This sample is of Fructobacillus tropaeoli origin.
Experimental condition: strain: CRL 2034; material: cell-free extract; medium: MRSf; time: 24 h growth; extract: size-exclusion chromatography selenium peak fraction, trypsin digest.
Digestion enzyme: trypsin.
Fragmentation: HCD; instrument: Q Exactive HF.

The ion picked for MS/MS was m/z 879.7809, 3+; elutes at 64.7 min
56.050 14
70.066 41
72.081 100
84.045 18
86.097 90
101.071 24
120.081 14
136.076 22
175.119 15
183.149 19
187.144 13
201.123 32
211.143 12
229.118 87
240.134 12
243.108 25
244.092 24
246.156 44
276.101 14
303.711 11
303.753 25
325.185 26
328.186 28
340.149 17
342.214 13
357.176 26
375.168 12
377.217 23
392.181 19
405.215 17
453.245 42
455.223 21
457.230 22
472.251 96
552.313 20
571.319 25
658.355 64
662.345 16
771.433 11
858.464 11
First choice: VEVEYYGAM(+15.99)VPLNQVASISVPEAR
Assignment confidence: 90%
Formula: C117H185N29O38S
Mass error: +2.0 ppm
Matched intensity: 83%
Bonds covered: 10 of 23
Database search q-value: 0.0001
From protein: Ribosome-recycling factor (frr, A0ABM9MSH1)
Location: 39-62
Protein's organism: Fructobacillus tropaeoli
Order not shown by the fragments: V1-E2, Y5-A16, P21-E22
Fragment annotation: 70.066 imm(P) | 72.081 imm(V) | 84.045 imm(E-18) | 86.097 imm(L/I) | 101.071 imm(Q) | 136.076 imm(Y) | 175.119 y1 | 183.149 internal PL-28 | 201.123 a2 | 211.143 internal PL | 229.118 b2 | 243.108 internal NQ | 246.156 y2 | 276.101 internal GAM(+15.99) | 325.185 internal PLN | 328.186 b3 | 375.168 internal GAM(+15.99)V | 377.217 y7-18^2+ | 392.181 internal VEY | 453.245 internal PLNQ | 455.223 y4-17 | 457.230 b4 | 472.251 y4 | 552.313 internal PLNQV | 571.319 y5 | 658.355 y6 | 771.433 y7 | 858.464 y8